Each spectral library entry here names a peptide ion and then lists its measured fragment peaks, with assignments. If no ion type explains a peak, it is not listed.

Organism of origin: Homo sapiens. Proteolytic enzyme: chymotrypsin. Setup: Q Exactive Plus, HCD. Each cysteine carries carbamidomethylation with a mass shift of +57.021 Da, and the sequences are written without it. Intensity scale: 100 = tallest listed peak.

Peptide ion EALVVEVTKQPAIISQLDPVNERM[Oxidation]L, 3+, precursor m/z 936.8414
101.07 9 imm(Q)
169.10 11 internal-PA
169.13 5 internal-PV-CO
173.09 5 a2
183.08 3 b2-H2O
197.13 4 internal-PV
201.09 28 b2
201.12 6 internal-VT
216.10 18 internal-SQ
229.12 5 internal-VE
230.15 4 internal-TK
282.18 12 internal-PAI
296.16 8 b3-H2O
297.16 3 internal-QPA
311.17 6 internal-PVN
314.17 38 b3
328.19 5 internal-VVE
329.18 8 internal-ISQ
357.18 4 internal-QLD
385.24 11 a4
413.24 27 b4
435.24 8 y3
437.72 15 y7++
444.21 7 internal-SQLD
484.31 3 a5
494.30 5 b5-H2O
512.31 12 b5
549.31 3 b10++
564.28 6 y4
597.84 6 b11++
606.80 3 y10-H2O++
610.36 4 internal-PAIISQ
614.33 4 y5-CH4SO
623.34 4 b6-H2O
633.36 12 b12++
641.35 14 b6
678.32 16 y5
689.90 10 b13++
740.42 12 b7
777.39 3 y6
810.44 39 y7-CH4SO
823.46 4 b8-H2O
841.47 6 b8
856.43 4 y7-H2O
874.44 100 y7
910.54 3 b17++
925.47 16 y8-CH4SO
969.57 5 b9
989.47 52 y8
1038.55 7 y9-CH4SO
1097.62 25 b10
1102.55 24 y9
1149.11 4 y20++
1149.62 6 y20++ M+1
1166.65 7 y21-CH4SO++
1198.65 5 y21++
1230.61 10 y10
1253.65 10 y11-CH4SO
1265.71 11 b12
1317.64 22 y11
1366.73 4 y12-CH4SO
1378.79 11 b13
1430.72 8 y12
1491.87 6 b14
1711.91 4 y15
Confidence: 0.99

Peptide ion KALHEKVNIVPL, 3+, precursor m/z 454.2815
101.11 2 a1
102.06 3 imm(E)
110.07 7 imm(H)
132.10 12 y1
183.11 2 b2-NH3
200.14 8 b2
229.15 100 y2
313.22 3 b3
327.20 2 internal-VNI
394.74 2 b7-H2O++
450.28 5 b4
452.25 8 b8-NH3++
460.77 7 b8++
508.80 5 b9-NH3++
509.30 6 b9-NH3++ M+1
517.31 16 b9++
579.33 4 b5
788.47 2 b7-H2O
806.48 3 b7
920.53 4 b8
Confidence: 0.99